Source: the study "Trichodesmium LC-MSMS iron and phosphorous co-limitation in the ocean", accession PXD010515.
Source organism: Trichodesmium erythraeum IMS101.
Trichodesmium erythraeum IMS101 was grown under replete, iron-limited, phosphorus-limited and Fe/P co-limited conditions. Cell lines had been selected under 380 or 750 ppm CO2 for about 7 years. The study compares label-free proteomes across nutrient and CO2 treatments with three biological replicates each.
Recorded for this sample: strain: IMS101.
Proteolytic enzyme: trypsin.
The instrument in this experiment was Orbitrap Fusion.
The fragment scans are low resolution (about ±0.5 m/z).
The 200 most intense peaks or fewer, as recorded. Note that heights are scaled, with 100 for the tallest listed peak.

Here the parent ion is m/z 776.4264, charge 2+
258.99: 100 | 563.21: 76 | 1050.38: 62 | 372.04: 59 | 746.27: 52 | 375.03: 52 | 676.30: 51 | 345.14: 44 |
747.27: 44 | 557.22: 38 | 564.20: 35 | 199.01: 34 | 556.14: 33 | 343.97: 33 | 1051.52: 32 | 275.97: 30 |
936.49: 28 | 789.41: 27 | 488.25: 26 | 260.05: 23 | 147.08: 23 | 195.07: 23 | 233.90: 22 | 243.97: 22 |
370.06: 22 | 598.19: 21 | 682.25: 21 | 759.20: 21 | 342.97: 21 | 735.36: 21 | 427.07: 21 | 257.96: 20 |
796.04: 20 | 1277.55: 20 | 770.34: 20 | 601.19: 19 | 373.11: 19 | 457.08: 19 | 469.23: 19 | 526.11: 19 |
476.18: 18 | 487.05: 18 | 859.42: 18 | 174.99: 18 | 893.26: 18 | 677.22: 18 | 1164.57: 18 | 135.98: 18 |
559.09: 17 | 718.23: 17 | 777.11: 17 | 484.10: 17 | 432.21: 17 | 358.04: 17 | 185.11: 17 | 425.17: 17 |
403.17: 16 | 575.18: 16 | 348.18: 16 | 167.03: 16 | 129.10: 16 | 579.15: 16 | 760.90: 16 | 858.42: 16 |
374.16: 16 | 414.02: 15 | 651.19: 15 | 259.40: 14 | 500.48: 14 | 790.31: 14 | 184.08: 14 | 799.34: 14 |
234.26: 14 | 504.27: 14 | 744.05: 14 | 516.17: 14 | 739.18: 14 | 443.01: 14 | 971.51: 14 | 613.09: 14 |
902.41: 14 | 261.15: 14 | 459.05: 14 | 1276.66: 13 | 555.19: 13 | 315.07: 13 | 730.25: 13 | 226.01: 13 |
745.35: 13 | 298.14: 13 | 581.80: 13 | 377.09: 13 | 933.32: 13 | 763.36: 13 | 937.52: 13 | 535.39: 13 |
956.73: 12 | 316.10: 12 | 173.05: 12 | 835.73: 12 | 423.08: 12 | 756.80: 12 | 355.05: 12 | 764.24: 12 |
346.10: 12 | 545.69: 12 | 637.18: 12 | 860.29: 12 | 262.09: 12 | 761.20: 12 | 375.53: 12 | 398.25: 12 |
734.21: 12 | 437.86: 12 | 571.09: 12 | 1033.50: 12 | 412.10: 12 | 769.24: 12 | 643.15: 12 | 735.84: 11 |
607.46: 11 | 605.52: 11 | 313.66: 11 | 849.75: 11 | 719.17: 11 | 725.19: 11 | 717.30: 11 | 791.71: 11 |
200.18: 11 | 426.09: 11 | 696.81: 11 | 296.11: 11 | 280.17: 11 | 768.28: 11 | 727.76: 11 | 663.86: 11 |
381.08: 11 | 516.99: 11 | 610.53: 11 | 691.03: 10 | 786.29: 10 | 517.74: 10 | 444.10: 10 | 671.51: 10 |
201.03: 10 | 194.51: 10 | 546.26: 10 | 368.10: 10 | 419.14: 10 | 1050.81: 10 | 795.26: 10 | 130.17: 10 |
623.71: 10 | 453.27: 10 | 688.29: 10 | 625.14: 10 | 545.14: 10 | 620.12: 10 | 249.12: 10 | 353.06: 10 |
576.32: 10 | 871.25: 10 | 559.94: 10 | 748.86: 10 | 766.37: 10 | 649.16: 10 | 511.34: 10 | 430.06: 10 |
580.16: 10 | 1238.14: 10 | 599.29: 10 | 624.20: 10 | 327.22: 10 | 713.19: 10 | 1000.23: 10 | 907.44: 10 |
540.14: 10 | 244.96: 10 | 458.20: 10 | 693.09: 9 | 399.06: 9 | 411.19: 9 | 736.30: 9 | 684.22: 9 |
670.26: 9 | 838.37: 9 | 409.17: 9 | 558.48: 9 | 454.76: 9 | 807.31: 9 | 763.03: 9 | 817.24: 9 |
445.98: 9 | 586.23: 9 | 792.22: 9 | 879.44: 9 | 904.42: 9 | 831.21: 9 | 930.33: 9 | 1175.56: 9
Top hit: QM[Oxidation]LINFLISLESK
Probability: 99%
Elemental formula: C70H118N16O21S; Monoisotopic mass: 1550.8378 Da; Intensity explained: 23%; Bonds covered: 8 of 12; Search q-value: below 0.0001; From protein: Phospholipase/Carboxylesterase (Tery_2641, Q111I8); Protein's organism: Trichodesmium erythraeum; Precursor neutral mass: 1550.838 Da; Order not shown by the fragments: Q1-M2, L10-S12
Explained peaks:
  147.08 y1
  476.18 y4
  563.21 y5
  676.30 y6
  789.41 y7
  936.49 y8
  1050.38 y9
  1276.66 y11
  275.97 b2
  763.36 b6
  345.14 y3-H2O
  258.99 b2-NH3
  372.04 b3-NH3
  598.19 b5-H2O
  746.27 b6-NH3
  858.42 b7-H2O
  373.11 b3-NH3 iso1
  564.20 y5 iso1
  677.22 y6 iso1
  790.31 y7 iso1
  937.52 y8 iso1